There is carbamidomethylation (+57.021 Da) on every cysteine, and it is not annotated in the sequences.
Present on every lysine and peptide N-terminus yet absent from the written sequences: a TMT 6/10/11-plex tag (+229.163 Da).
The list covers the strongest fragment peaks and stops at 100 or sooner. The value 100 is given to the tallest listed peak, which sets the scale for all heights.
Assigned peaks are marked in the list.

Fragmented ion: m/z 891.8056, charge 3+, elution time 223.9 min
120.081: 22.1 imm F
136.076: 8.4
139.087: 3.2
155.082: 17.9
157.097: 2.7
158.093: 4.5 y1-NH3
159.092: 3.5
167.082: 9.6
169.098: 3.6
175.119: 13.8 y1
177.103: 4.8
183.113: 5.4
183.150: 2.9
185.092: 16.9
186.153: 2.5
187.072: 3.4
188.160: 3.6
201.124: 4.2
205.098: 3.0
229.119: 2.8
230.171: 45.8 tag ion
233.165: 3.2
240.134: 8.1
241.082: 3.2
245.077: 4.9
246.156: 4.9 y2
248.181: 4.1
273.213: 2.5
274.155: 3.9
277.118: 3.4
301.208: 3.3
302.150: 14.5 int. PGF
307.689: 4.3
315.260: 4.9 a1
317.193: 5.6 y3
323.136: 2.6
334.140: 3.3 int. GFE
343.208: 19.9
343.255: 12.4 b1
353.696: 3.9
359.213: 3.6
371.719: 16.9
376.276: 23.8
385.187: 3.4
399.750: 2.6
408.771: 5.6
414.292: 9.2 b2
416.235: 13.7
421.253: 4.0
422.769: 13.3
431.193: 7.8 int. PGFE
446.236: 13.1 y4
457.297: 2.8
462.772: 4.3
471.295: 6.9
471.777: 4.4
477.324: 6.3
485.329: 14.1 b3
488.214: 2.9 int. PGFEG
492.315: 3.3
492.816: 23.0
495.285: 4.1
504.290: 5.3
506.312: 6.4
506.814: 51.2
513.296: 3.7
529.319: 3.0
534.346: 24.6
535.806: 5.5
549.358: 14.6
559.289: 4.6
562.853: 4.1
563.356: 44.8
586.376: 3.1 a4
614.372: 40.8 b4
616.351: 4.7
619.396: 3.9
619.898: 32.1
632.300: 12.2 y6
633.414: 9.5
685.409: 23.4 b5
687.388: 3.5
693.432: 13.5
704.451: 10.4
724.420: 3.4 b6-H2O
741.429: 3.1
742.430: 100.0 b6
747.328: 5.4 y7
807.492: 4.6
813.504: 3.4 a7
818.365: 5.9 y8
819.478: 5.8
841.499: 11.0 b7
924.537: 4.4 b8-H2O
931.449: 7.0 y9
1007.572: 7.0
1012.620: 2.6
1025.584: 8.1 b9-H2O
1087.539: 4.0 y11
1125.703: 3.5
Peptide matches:
* LAAEAGVTTIPGFEGVIADADEAAR 99%
Modified residues: only the fixed ones
Elemental formula: C114[13C]4H190N29[15N]O40
Mass error: +3.3 ppm
Intensity explained: 41%
Cleavages seen: 16 of 24
Observed mass: 2672.395 Da
Residues the ladder does not order: T8-E14, G15-V16, A20-D21

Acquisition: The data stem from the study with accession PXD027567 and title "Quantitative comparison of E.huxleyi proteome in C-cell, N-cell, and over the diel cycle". The material is from Emiliania huxleyi. Proteolysis: trypsin. The mass spectrometer used was Q Exactive HF, with HCD as the fragmentation method.